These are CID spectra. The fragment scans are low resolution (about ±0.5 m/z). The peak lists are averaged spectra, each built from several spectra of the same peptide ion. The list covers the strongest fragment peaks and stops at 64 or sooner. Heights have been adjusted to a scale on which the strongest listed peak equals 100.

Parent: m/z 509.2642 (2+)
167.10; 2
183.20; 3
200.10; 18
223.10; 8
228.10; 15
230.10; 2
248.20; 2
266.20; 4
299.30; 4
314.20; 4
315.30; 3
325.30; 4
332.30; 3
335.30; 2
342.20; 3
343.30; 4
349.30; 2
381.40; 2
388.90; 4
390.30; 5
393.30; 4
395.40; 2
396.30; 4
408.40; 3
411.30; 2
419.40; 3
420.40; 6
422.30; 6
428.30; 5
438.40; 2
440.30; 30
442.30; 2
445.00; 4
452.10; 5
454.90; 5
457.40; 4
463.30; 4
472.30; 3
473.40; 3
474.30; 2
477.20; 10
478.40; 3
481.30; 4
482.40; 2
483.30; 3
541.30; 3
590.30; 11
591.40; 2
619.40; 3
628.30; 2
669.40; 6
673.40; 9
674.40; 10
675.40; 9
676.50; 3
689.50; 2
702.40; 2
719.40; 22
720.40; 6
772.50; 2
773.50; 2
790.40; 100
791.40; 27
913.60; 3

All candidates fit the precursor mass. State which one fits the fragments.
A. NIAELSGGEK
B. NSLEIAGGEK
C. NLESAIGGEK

It is A, NIAELSGGEK.

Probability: 99%
Annotated peaks: 200.10 (a2+), 228.10 (b2+), 299.30 (b3+), 390.30 (y4+), 411.30 (b4-NH3+), 428.30 (b4+), 477.20 (y5+), 478.40 (y5+ isotope), 541.30 (b5+), 590.30 (y6+), 591.40 (y6+ isotope), 628.30 (b6+), 702.40 (y7-NH3+), 719.40 (y7+), 720.40 (y7+ isotope), 772.50 (y8-H2O+), 790.40 (y8+), 791.40 (y8+ isotope)